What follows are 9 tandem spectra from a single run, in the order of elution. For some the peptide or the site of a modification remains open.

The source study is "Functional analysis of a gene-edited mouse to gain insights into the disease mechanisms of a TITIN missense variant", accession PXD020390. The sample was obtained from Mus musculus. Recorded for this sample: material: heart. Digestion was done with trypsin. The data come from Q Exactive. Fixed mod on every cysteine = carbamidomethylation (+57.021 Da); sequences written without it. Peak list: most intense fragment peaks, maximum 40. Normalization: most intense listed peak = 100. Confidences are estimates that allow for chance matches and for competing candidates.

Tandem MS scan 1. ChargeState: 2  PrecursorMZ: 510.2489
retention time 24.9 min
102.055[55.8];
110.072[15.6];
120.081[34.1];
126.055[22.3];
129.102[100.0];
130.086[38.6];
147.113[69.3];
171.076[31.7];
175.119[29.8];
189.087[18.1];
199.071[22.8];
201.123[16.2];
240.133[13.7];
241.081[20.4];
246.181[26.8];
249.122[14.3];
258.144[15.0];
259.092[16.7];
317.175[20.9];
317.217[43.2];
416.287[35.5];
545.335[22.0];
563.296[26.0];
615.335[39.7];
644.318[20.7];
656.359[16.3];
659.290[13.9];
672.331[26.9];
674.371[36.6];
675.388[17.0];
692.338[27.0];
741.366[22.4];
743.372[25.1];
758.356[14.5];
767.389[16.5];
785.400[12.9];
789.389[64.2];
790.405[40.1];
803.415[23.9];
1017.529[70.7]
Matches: {"ESEEEVAVK": "very strong, 99%"}
Molecular formula: C42H70N10O19
Precursor mass error: +1.3 ppm
Explained intensity: 44%
Protein match: Histidine-rich calcium-binding protein (Hrc, Q9WVE4)
Peak annotations:
y1 147.113
y2 246.181
y3 317.217
y4 416.287
y5 545.335
y6 674.371
y7 803.415
y1-H2O 129.102
y1-NH3 130.086
y6-H2O 656.359
y7-H2O 785.400
b2-H2O 199.071
a1 102.055
a2 189.087

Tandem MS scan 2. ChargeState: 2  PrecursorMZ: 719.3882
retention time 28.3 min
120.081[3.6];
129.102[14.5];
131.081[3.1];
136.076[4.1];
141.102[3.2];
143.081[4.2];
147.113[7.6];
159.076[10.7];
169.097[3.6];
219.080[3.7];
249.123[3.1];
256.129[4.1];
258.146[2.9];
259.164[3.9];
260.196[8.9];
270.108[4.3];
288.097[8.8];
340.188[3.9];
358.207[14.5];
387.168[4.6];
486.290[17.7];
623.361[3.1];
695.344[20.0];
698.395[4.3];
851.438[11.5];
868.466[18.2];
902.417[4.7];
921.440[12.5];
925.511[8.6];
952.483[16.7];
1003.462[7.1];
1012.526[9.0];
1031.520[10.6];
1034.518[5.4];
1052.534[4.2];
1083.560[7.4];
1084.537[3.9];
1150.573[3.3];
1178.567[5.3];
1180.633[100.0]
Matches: {"SAVPASPARDPELK": "very strong, 99%"}
Molecular formula: C62H104N18O21
Precursor mass error: -0.3 ppm
Explained intensity: 61%
Protein match: Distal membrane-arm assembly complex protein 1 (Dmac1, Q9CQ00)
Peak annotations:
y1 147.113
y2 260.196
y4 486.290
y8 925.511
y9 1012.526
y10 1083.560
y11 1180.633
b2 159.076
b3 258.146
b10 952.483
b12 1178.567
y1-H2O 129.102
b11-H2O 1031.520
a2 131.081
internal PA-CO 141.102
internal PA 169.097
internal PAS 256.129
internal PEL 340.188

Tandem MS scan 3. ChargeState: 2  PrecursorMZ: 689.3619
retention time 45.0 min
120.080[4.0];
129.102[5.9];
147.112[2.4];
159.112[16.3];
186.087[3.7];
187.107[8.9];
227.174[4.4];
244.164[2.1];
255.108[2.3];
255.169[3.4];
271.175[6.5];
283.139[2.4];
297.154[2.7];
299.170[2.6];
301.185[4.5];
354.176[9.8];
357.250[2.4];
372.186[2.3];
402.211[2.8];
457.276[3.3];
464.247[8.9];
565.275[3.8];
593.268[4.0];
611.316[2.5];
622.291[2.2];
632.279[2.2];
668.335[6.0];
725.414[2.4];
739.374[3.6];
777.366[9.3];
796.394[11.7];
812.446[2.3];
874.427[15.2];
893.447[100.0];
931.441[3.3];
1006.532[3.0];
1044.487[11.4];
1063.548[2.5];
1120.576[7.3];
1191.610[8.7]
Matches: {"SVAGGLPGAGFYGPK": "very strong, 99%"}
Molecular formula: C64H96N16O18
Precursor mass error: +0.3 ppm
Explained intensity: 74%
Protein match: Ryanodine receptor 2 (Ryr2, E9Q401)
Peak annotations:
y1 147.112
y2 244.164
y3 301.185
y4 464.247
y5 611.316
y6 668.335
y7 739.374
y8 796.394
y9 893.447
y10 1006.532
y11 1063.548
y12 1120.576
y13 1191.610
b2 187.107
b5 372.186
y1-H2O 129.102
b4-H2O 297.154
b5-H2O 354.176
a2 159.112
internal AGG 186.087
internal PGAG 283.139
internal AGGL 299.170
internal PGAGFY 593.268
Imm-F 120.080

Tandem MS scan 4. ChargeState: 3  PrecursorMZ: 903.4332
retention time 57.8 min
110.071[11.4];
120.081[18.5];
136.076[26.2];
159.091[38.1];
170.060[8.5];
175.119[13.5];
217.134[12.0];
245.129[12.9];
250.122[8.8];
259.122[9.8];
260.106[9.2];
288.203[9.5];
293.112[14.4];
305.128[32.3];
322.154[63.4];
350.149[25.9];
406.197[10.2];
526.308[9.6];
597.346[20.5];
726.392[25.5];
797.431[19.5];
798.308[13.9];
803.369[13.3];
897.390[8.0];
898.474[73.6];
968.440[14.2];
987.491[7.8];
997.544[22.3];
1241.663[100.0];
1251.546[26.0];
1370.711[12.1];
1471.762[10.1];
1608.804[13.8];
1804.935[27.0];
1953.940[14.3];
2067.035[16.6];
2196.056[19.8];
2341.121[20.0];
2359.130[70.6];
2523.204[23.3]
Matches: {"WYYELMVDHTEPFVTAEATHLR": "very strong, 99%"}
Molecular formula: C125H178N30O36S
Precursor mass error: +1.4 ppm
Explained intensity: 76%
Protein match: Ryanodine receptor 2 (Ryr2, E9Q401)
Peak annotations:
y1 175.119
y2 288.203
y4 526.308
y5 597.346
y6 726.392
y7 797.431
y8 898.474
y9 997.544
y11 1241.663
y12 1370.711
y13 1471.762
y14 1608.804
y17 1953.940
y18 2067.035
y19 2196.056
y20 2359.130
b2 350.149
y20-H2O 2341.121
a2 322.154
internal LM 245.129
internal YE 293.112
internal YEL 406.197
Imm-H 110.071
Imm-F 120.081
Imm-Y 136.076
Imm-W 159.091

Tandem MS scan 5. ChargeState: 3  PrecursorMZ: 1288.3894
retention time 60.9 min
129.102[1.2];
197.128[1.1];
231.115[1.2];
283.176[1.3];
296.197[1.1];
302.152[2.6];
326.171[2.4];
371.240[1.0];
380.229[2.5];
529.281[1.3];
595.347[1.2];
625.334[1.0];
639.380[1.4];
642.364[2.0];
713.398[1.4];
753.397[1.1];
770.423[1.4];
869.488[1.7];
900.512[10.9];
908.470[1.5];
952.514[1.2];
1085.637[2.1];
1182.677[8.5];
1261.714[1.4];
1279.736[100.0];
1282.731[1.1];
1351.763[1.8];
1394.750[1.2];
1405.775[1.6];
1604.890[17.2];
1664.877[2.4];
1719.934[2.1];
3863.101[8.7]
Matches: {"VMAINLAGVGKPSLPSEPVVALDPIDPPGKPEVISVTR": "strong, 90%"}
Molecular formula: C174H292N44O52S
Precursor mass error: +4.8 ppm
Explained intensity: 96%
Protein match: Titin (Ttn, A2ASS6)
Peak annotations:
y8 900.512
y10 1085.637
y11 1182.677
y12 1279.736
y13 1394.750
y15 1604.890
y16 1719.934
y18 2+ 952.514
b2 231.115
b3 302.152
b5 529.281
b6 642.364
b7 713.398
b8 770.423
b9 869.488
b14 1351.763
b17 1664.877
y12-H2O 1261.714
b6-NH3 625.334
b8-NH3 753.397
p 3863.101
internal PV 197.128
internal GKP 283.176
internal PVV 296.197
internal EPV 326.171
internal PPGK 380.229
internal PVVALD 595.347

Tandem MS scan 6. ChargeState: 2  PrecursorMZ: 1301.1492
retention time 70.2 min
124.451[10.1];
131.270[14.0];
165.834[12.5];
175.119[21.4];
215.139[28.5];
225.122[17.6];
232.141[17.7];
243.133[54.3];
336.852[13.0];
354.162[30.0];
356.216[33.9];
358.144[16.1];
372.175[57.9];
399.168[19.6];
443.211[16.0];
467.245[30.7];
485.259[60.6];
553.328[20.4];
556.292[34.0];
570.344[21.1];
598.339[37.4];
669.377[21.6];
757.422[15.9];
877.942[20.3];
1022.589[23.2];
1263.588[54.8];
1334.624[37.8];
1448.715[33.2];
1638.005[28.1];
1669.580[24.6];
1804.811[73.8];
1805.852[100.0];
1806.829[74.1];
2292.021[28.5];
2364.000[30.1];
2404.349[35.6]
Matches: {"ELELLAQPMELASSEEVQMQLGR": "strong, 90%"}
Molecular formula: C110H185N29O39S2
Precursor mass error: +0.5 ppm
Explained intensity: 46%
Protein match: Coiled-coil domain-containing protein 141 (Ccdc141, E9Q8Q6)
Peak annotations:
y1 175.119
y2 232.141
y11 1263.588
y12 1334.624
b2 243.133
b3 372.175
b4 485.259
b5 598.339
b6 669.377
b2-H2O 225.122
b3-H2O 354.162
b4-H2O 467.245
a2 215.139
a5 570.344
internal LEL 356.216
internal PME 358.144

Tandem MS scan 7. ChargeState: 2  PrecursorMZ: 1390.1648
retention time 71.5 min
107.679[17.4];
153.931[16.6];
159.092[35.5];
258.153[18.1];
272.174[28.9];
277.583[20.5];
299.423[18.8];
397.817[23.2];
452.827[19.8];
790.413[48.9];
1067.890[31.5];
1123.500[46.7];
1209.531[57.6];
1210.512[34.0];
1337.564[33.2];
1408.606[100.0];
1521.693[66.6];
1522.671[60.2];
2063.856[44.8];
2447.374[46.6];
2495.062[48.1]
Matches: {"WLQSEVESWLLAQSGCDVTFNGPR": "strong, 90%"}
Molecular formula: C123H183N33O39S
Precursor mass error: +2.8 ppm
Explained intensity: 45%
Protein match: Transmembrane protein 143 (Tmem143, Q8VD26)
Peak annotations:
y2 272.174
y7 790.413
y11 1209.531
y12 1337.564
y13 1408.606
y14 1521.693
Imm-W 159.092

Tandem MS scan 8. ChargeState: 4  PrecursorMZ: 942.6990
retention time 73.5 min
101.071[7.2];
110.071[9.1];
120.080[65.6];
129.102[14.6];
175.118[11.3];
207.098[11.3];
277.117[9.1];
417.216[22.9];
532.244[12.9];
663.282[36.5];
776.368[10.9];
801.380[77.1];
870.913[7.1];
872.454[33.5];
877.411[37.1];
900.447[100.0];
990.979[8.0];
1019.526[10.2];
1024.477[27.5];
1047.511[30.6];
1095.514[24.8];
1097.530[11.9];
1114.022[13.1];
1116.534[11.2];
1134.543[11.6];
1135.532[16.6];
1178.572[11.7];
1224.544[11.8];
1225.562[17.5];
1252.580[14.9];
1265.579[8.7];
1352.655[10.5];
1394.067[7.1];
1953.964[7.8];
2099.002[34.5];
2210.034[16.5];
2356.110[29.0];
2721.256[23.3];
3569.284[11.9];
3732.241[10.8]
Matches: {"RIEGGSSNVFSMFEQTQIQEFKEAFTIMDQNR": "very strong, 99%"}
Molecular formula: C163H251N45O54S2
Precursor mass error: -1.3 ppm
Explained intensity: 82%
Protein match: Myosin regulatory light chain 2, ventricular/cardiac muscle isoform (Myl2, P51667)
Peak annotations:
y1 175.118
y3 417.216
y4 532.244
y5 663.282
y6 776.368
y7 877.411
y8 1024.477
y9 1095.514
y10 1224.544
y11 1352.655
y17 2099.002
y18 2+ 1114.022
y19 2356.110
y19 2+ 1178.572
y22 2721.256
b8 801.380
b9 900.447
b10 1047.511
b11 1134.543
b12 1265.579
y16-NH3 2+ 990.979
y18-NH3 2210.034
b11-H2O 1116.534
a9 872.454
internal FE 277.117
Imm-Q 101.071
Imm-F 120.080

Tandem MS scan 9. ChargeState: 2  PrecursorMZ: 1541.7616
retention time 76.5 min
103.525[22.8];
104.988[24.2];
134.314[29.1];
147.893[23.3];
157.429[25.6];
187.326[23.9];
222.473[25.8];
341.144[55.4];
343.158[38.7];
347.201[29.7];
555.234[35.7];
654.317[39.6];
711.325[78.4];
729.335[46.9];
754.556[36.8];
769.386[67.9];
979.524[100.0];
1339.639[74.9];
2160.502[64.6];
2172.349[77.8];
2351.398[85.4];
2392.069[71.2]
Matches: {"DVQETVGLPVVFECAVSGSEPISVSWYK": "weak, 60%", "something unlisted": "weak, 40%"}
Peak annotations:
y6 769.386
y8 979.524
y12 1339.639
b3 343.158
b7 729.335
b5-H2O 555.234
b7-H2O 711.325